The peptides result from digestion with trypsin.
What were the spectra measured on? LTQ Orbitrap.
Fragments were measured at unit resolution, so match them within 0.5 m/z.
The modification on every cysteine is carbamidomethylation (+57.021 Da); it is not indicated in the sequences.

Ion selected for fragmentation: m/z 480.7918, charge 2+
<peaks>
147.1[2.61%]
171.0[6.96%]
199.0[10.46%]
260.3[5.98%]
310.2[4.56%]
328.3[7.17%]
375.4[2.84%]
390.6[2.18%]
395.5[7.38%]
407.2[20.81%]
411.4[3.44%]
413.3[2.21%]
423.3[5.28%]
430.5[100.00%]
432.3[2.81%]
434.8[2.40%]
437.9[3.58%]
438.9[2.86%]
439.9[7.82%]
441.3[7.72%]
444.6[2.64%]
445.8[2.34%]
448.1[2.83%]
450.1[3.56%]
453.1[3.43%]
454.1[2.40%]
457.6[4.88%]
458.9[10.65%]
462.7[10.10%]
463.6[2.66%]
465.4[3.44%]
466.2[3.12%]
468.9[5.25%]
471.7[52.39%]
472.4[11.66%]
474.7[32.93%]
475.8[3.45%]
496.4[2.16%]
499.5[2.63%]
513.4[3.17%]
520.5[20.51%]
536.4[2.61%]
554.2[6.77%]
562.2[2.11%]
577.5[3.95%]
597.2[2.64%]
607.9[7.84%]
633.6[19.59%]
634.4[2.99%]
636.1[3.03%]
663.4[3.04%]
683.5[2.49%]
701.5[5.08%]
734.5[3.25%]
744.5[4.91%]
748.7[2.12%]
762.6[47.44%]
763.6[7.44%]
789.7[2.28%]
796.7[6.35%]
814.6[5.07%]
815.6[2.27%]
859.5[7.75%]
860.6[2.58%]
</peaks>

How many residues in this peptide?
It has 8 residues.

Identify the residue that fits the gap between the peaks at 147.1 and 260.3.
Spacing 113.2 -> leucine or isoleucine (L/I), residue mass 113.1.

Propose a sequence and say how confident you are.
TPELIFLK (secure, 99%)

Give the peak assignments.
430.5: y7(2+)
471.7: prec-H2O(2+)
762.6: y6
407.2: y3
520.5: y4
633.6: y5
199.0: b2
859.5: y7
441.3: b4
763.6: y6 13C
328.3: b3
260.3: y2
423.3: b4-H2O
701.5: b6
814.6: b7
744.5: y6-H2O
310.2: b3-H2O
536.4: b5-H2O
147.1: y1
860.6: y7 13C
683.5: b6-H2O
815.6: b7 13C

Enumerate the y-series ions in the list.
y1, y2, y3, y4, y5, y6 and y7.